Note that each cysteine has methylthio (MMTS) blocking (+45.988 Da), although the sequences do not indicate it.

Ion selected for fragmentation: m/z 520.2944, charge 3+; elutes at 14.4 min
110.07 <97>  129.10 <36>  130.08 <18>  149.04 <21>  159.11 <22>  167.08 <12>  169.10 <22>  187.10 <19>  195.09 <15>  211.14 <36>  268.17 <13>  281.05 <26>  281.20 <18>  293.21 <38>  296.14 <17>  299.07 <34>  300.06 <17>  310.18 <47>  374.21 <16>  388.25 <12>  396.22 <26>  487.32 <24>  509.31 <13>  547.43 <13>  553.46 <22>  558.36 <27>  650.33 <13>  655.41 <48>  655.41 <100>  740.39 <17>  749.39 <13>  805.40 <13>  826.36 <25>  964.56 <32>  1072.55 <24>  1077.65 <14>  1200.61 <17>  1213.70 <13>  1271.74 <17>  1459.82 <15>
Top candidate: VSTGHLATHPAVQLK (99%)
Modified residues: none; Calculated mass: 1557.8627 Da; Intensity explained: 53%; Bonds covered: 8 of 14; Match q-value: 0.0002; Measured neutral mass: 1557.861 Da; Residues whose order the peaks leave open: S2-T3, G4-H5, A7-H9, Q13-K15
Ion assignments: 388.25: y3, 487.32: y4, 558.36: y5, 655.41: y6, 964.56: y9, 1077.65: y10, 1271.74: y12, 1459.82: y14, 1072.55: b11, 129.10: y1-H2O, 169.10: b2-H2O, 749.39: b8-H2O, 159.11: a2, 195.09: internal GH, 268.17: internal PAV, 296.14: internal TGH, 396.22: internal PAVQ, 509.31: internal PAVQL, 110.07: imm H

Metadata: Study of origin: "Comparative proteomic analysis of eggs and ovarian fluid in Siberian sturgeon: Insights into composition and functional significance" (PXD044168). The sample was obtained from Acipenser baerii. Protease for the digest: trypsin. Acquisition instrument: Orbitrap Exploris 480.